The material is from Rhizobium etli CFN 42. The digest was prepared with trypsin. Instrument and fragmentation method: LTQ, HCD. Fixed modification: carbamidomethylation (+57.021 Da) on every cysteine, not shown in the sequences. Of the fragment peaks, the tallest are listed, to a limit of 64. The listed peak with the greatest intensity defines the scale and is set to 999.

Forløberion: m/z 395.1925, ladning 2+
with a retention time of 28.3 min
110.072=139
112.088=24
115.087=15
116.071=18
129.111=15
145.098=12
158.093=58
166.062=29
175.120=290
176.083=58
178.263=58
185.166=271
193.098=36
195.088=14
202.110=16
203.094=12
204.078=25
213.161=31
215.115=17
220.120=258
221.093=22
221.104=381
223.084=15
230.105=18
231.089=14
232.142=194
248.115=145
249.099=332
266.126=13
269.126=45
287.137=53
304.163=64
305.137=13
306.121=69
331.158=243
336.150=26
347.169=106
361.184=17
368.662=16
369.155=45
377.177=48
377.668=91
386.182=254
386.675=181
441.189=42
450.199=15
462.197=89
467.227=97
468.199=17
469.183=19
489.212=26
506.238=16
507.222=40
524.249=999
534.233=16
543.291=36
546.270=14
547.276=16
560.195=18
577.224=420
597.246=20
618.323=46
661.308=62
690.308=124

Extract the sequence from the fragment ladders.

The precursor at m/z 395.1925 with charge 2+ has a neutral mass of 788.370 Da.

y series, read from the C-terminus, starting from water plus a proton (19.018):
y1 175.120: +156.102 = R
y2 232.142: +57.022 = G
y3 347.169: +115.027 = tentatively D
y4 462.197: +115.028 = D
y5 577.224: +115.027 = D
y6 690.308: +113.084 = L/I
Whole peptide (MH+) minus the last y ion: 99.07 = V

So far the sequence reads VLDD(115.027 Da)GR, with masses in place of the unread parts. Each L may be isoleucine.

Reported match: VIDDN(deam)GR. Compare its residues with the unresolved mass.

115.027 = N(deam) (calculated 115.027)
Peptide mass: 788.366 Da (calculated).

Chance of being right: 85%
Other candidates: VLDDN(deam)GR - 15%
Interpreted peaks (best match): 112.088 = immonium R-17; 158.093 = y1-17; 175.120 = y1; 185.166 = a2; 213.161 = b2; 215.115 = y2-17; 232.142 = y2; 347.169 = y3; 386.675 = p-17(2+); 462.197 = y4; 560.195 = y5-17; 577.224 = y5; 690.308 = y6